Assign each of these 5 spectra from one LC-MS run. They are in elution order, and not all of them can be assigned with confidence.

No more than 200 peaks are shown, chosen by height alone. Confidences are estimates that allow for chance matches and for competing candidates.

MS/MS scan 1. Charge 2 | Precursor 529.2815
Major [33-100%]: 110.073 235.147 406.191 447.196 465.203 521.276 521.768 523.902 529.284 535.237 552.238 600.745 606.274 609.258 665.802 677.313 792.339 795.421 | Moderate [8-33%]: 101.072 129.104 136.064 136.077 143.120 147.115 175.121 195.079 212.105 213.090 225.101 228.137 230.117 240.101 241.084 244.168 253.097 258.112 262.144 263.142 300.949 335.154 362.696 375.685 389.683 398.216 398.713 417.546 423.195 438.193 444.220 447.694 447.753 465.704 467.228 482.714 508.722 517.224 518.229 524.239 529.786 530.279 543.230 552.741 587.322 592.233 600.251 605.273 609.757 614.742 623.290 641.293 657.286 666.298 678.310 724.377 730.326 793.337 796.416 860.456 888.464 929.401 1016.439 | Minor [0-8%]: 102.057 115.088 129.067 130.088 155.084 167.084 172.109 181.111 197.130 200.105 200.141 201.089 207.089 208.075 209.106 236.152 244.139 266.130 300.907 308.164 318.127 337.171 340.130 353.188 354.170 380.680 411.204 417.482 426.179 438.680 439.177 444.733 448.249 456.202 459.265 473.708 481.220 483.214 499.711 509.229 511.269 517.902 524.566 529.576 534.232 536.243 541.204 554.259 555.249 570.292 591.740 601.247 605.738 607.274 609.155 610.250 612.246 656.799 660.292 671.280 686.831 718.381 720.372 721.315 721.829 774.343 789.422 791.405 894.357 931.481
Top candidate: YVAHQTNPK [80%]; else none of these [20%]
Precursor neutral mass: 1056.548 Da
Peak assignments: immonium Q (101.072); immonium H (110.073); y1-H2O+ (129.104); y1-NH3+ (130.088); immonium Y (136.077); y1+ (147.115); a2+ (235.147); a2+ 13C (236.152); y2+ (244.168); b2+ (263.142); y6++ (362.696); y7++ (398.216); y8++ (447.753); y4+ (459.265); prec++ (529.284); prec++ 13C (529.786); y5-NH3+ (570.292); y5+ (587.322); y6+ (724.377); y7+ (795.421)

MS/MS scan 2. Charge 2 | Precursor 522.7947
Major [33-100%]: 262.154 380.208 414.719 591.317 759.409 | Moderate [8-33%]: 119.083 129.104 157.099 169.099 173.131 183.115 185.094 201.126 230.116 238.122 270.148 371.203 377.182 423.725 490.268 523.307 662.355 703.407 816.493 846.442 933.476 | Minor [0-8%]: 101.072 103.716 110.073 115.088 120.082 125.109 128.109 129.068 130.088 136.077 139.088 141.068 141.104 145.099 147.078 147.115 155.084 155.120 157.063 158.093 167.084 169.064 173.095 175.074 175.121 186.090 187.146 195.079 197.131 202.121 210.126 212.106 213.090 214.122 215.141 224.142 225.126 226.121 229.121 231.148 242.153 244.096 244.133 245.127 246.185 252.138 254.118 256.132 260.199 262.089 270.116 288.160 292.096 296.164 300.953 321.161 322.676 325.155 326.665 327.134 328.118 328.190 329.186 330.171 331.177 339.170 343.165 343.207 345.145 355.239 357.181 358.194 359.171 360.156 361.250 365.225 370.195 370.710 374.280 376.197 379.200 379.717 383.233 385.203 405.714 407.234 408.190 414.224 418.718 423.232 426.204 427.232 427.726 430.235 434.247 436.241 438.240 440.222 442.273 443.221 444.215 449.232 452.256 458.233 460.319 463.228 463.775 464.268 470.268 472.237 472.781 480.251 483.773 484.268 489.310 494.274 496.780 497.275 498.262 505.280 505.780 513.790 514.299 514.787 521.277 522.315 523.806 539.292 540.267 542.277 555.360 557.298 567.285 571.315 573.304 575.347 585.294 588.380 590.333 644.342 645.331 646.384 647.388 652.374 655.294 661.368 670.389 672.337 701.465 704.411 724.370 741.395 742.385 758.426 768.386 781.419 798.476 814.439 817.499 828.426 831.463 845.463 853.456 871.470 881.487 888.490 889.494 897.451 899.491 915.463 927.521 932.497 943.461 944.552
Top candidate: GVGQGADVTIK [90%]
Monoisotopic mass: 1043.5611 Da
Bond coverage: 9 of 10
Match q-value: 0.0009
Precursor neutral mass: 1043.575 Da
Peptide ends: one end was not made by the enzyme
Peak assignments: immonium Q (101.072); a2+ (129.104); y1-NH3+ (130.088); b2-H2O+ (139.088); y1+ (147.115); b2+ (157.099); b3+ (214.122); y2+ (260.199); b4-NH3+ (325.155); y3+ (361.250); y8-H2O++ (407.234); y4+ (460.319); prec-H2O++ (513.790); y5+ (575.347); y6+ (646.384); y6+ 13C (647.388); y7+ (703.407); y7+ 13C (704.411); y8-NH3+ (814.439); y8+ (831.463); y9-NH3+ (871.470); y9+ (888.490); y9+ 13C (889.494)

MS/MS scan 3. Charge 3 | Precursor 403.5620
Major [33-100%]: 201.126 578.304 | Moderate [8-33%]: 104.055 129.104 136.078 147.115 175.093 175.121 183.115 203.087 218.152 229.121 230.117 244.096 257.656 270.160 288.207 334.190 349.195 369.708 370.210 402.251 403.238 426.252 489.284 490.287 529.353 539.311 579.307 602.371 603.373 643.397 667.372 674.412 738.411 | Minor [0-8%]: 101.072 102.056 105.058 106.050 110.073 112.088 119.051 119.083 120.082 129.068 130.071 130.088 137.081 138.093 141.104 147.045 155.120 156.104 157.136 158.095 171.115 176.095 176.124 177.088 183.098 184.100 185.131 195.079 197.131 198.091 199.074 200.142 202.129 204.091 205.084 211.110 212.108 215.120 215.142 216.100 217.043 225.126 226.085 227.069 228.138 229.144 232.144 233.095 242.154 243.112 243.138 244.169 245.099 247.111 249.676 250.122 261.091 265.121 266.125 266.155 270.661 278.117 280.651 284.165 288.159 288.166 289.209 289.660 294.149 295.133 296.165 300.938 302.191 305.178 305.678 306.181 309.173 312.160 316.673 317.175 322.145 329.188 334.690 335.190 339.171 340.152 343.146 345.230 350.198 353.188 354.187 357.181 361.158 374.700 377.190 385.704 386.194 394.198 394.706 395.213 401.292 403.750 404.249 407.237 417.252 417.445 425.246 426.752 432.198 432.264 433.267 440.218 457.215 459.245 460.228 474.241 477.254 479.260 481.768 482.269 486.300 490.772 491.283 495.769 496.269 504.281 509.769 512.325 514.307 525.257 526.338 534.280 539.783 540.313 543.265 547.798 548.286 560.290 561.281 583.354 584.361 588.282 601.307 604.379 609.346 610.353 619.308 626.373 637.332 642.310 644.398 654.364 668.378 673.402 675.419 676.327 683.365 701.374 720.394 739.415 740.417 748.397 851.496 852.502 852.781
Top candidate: LNELAGAHGIGR with an M+1 precursor [99%]
Monoisotopic mass: 1206.6469 Da
Bond coverage: 10 of 11
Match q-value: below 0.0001
Source protein: Argininosuccinate synthase (argG, A0AB35FXF0)
Precursor neutral mass: 1207.664 Da (M+1 peak)
Peak assignments: immonium E (102.056); immonium H (110.073); immonium R-NH3 (112.088); y1-NH3+ (158.095); y1+ (175.121); y1+ 13C (176.124); a2+ (200.142); b2-NH3+ (211.110); y2-NH3+ (215.120); b2+ (228.138); y2+ (232.144); internal LAG (242.154); y5++ (270.160); y5++ 13C (270.661); y6++ (305.678); y6++ 13C (306.181); a3+ (329.188); y7++ (334.190); y7++ 13C (334.690); y7++ 13C2 (335.190); b3-H2O+ (339.171); b3-NH3+ (340.152); y3+ (345.230); b3+ (357.181); y8++ (369.708); y8++ 13C (370.210); b8-H2O++ (394.706); y9++ (426.252); y9++ 13C (426.752); y10-H2O++ (481.768); y10-H2O++ 13C (482.269); y10++ (490.772); y5+ (539.311); y5+ 13C (540.313); y11++ (547.798); y6+ (610.353); y7+ (667.372); y7+ 13C (668.378); y8+ (738.411); y8+ 13C (739.415); y8+ 13C2 (740.417); y9+ (851.496); y9+ 13C (852.502)

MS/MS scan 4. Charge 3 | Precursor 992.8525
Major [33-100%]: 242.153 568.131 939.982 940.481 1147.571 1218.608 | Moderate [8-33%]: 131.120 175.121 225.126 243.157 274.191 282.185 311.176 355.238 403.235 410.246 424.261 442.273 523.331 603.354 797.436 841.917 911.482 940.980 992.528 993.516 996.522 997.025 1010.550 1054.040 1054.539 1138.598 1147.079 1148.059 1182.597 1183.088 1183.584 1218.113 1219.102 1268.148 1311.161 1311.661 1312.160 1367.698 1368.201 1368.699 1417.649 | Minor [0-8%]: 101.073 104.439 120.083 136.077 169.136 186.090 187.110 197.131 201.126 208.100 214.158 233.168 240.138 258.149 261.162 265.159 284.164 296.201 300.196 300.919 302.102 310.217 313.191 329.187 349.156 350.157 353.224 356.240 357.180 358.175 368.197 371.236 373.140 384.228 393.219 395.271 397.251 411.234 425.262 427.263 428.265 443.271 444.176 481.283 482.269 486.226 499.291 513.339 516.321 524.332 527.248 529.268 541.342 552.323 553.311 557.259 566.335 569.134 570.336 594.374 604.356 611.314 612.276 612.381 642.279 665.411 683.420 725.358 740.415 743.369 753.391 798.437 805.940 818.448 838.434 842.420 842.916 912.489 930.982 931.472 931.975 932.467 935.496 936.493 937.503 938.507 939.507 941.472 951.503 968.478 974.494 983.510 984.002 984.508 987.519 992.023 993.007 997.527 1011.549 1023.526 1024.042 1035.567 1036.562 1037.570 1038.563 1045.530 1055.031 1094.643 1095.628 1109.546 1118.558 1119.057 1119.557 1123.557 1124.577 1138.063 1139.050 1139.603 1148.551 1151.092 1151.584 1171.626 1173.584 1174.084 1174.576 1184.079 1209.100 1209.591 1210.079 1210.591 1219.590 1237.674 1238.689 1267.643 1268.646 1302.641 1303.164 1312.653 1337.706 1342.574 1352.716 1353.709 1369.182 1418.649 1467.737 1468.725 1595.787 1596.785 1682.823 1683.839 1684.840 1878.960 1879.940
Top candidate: LQVSVAAGEDLPVTQDDVQVNGHSIEVR with an M+1 precursor [75%]; else LQVSAVAGEDLPVTQDDVQVNGHSIEVR with an M+1 precursor [15%]; else LQSVVAAGEDLPVTQDDVQVNGHSIEVR with an M+1 precursor [5%]
Two adjacent residues could be the other way round.
Precursor neutral mass: 2975.536 Da (M+1 peak)
Peak assignments (first sequence): immonium Q (101.073); y1+ (175.121); a2+ (214.158); b2-NH3+ (225.126); internal SVA-H2O (240.138); b2+ (242.153); b2+ 13C (243.157); internal SVA (258.149); y2+ (274.191); internal GED (302.102); internal LPV (310.217); internal VTQ-H2O (311.176); internal VTQ (329.187); internal AGED (373.140); y3+ (403.235); b4-H2O+ (410.246); b4-NH3+ (411.234); y4-NH3+ (499.291); y4+ (516.321); y5+ (603.354); y5+ 13C (604.356); y6+ (740.415); y7+ (797.436); y7+ 13C (798.437); b9-NH3+ (838.434); y8+ (911.482); y8+ 13C (912.489); y9+ (1010.550); y9+ 13C (1011.549); y11+ (1237.674); y12+ (1352.716); y12+ 13C (1353.709); y26++ (1367.698); y26++ 13C (1368.201); y26++ 13C2 (1368.699); y13+ (1467.737); y14+ (1595.787); y14+ 13C (1596.785)

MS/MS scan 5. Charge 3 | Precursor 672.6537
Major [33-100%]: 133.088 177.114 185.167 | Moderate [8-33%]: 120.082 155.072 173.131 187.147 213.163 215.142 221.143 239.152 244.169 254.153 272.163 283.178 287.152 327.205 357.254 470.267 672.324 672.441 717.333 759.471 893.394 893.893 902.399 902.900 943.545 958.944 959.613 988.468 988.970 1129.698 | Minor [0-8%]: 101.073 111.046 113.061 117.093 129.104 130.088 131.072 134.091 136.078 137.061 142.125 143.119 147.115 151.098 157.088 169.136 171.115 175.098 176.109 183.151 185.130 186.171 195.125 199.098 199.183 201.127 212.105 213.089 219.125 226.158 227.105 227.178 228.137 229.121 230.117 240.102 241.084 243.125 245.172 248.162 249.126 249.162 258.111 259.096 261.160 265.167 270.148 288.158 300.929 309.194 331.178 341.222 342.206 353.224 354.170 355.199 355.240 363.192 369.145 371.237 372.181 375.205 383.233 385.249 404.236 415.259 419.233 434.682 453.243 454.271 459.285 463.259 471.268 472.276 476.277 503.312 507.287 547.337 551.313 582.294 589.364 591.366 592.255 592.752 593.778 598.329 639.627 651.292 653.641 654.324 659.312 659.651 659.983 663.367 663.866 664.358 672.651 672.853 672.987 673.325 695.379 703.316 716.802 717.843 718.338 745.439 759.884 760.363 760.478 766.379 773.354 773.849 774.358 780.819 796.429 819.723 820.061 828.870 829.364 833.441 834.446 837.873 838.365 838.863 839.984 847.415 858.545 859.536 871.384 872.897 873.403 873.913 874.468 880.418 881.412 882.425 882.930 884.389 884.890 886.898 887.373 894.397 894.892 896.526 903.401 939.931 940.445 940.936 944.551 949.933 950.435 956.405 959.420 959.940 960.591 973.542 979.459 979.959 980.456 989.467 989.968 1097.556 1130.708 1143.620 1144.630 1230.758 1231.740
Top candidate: VIEELMDTVDSYIPEPK with a calcium ion in place of two protons (+37.947 Da) (unlocalised) [90%]
Precursor neutral mass: 2014.939 Da
Peak assignments: y1-H2O+ (129.104); y1-NH3+ (130.088); immonium Y (136.078); y1+ (147.115); a2+ (185.167); a2+ 13C (186.171); b2+ (213.163); y2-H2O+ (226.158); y2+ (244.169); y2+ 13C (245.172); b3+ (342.206); internal IEE-H2O (354.170); y3-H2O+ (355.199); internal IEE (372.181); b4-H2O+ (453.243); y4+ (470.267); y4+ 13C (471.268); y10++ (593.778); y16+++ (639.627); y11++ (651.292); prec+++ (672.651); prec+++ 13C (672.987); prec+++ 13C2 (673.325); y13++ (773.354); y13++ 13C (773.849); y14-H2O++ (828.870); y14-NH3++ (829.364); y14++ (837.873); y15-H2O++ (893.394); y15-H2O++ 13C (893.893); y15-H2O++ 13C2 (894.397); y15-H2O++ 13C3 (894.892); y15++ (902.399); y15++ 13C (902.900); y15++ 13C2 (903.401); y16-H2O++ (949.933); y16-H2O++ 13C (950.435); y16++ (958.944)

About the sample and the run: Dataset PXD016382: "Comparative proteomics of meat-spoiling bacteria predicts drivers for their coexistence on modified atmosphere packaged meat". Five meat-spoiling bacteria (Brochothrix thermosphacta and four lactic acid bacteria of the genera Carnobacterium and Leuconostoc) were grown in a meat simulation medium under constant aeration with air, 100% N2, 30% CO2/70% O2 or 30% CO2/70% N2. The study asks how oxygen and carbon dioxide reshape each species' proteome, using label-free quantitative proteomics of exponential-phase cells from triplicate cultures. Conditions of this sample: material: bacterial cells; medium: meat simulation medium; time: exponential growth phase. Proteins were proteolysed with trypsin. Spectra were acquired by HCD fragmentation; the instrument was Q Exactive HF-X.